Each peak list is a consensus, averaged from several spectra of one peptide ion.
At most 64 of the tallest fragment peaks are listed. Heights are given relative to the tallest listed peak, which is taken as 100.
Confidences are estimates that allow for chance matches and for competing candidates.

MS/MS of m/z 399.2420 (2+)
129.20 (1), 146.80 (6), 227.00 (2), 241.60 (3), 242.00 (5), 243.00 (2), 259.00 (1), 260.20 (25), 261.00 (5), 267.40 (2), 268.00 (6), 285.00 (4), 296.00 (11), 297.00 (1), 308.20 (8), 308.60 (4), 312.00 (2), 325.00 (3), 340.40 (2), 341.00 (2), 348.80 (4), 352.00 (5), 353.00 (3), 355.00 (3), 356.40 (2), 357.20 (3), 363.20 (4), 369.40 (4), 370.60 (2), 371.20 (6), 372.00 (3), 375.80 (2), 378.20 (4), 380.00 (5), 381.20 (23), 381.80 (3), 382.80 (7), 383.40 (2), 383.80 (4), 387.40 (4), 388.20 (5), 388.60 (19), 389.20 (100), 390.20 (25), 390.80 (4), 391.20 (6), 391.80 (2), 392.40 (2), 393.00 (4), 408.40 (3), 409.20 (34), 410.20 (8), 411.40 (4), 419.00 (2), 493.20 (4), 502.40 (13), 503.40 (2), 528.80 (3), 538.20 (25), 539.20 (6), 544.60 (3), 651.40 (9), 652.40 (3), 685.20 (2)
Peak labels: 260.20 y(2); 389.20 y(3); 502.40 y(4); 296.00 b(3); 409.20 b(4); 538.20 b(5); 651.40 b(6); 371.20 y(3)-18; 381.20 a(4); 410.20 b(4) 13C; 503.40 y(4) 13C; 539.20 b(5) 13C; 652.40 b(6) 13C
Matches:
* Q[Gln->pyro-Glu]ALLEIK | 0.98
Molecular formula: C37H64N8O11
Calculated mass: 796.4695 Da
Explained intensity: 55%
Order taken from the database: Q1-L3

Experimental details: Species of origin: Danio rerio. Peptides were fragmented with CID. Expect fragment mass errors of up to 0.5 m/z.